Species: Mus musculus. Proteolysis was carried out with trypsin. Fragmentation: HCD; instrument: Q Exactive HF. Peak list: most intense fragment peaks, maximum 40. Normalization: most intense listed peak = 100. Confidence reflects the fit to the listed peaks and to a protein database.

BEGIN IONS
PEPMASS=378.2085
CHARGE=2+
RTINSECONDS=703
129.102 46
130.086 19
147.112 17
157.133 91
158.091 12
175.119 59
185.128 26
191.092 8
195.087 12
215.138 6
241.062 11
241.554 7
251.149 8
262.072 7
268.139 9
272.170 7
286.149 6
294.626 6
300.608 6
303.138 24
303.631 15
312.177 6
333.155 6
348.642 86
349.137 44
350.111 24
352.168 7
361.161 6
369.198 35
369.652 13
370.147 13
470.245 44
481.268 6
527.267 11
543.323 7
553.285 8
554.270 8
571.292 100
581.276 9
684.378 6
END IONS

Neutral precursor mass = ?
Take the m/z, subtract 1.00728, multiply what remains by 2, and you get 754.402 Da.

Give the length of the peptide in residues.
Residue count: 7.

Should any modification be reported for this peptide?
None to report.

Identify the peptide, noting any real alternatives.
ALTTGHR
Confidence: 99%

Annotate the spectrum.
175.119: y1, 312.177: y2, 369.198: y3, 470.245: y4, 571.292: y5, 286.149: y5++, 684.378: y6, 185.128: b2, 158.091: y1-NH3, 352.168: y3-NH3, 553.285: y5-H2O, 554.270: y5-NH3, 157.133: a2, 195.087: internal GH, 215.138: internal LT